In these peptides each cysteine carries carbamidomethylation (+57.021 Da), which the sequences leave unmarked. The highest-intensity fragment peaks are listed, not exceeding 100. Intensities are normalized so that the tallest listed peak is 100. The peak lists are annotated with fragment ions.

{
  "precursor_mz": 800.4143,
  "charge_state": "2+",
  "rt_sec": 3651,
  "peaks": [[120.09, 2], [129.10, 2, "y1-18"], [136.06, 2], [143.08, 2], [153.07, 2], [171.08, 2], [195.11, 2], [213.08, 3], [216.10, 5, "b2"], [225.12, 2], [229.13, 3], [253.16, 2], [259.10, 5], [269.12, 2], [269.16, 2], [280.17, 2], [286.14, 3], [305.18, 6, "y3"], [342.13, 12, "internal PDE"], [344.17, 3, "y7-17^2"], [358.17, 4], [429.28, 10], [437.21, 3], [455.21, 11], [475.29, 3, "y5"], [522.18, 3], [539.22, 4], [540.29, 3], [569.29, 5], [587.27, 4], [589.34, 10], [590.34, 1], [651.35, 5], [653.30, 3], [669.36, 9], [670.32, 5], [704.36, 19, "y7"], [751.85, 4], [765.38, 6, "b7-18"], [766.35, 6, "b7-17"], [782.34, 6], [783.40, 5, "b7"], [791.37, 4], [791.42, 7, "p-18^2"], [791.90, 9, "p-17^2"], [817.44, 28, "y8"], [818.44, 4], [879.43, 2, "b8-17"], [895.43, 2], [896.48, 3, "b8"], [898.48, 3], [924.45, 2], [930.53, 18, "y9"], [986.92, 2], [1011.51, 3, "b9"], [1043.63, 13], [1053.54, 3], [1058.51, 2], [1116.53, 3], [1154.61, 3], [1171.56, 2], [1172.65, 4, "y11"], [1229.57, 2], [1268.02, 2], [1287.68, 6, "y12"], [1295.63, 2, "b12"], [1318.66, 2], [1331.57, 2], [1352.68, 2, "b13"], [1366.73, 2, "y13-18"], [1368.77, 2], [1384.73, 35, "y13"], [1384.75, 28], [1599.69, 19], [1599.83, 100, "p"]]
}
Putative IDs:
#1 NTPDELLLDNGLGTK (0.99)
PTMs: none; Theoretical neutral mass: 1598.8152 Da; Precursor mass error: -0.7 ppm; Share of listed intensity explained: 56%; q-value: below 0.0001; Observed mass: 1598.814 Da

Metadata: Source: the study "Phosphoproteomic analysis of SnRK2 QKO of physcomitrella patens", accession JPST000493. The study looks for phosphoproteins that act downstream of SnRK2 protein kinases in abscisic acid (ABA) signalling in the moss Physcomitrella patens. Phosphoproteomes of a SnRK2 quadruple knockout mutant were measured by label-free LC-MS/MS, presumably alongside wild type. Sample conditions: organism: Physcomitrella patens. Proteins were cut into peptides with trypsin. Source instrument: TripleTOF 5600.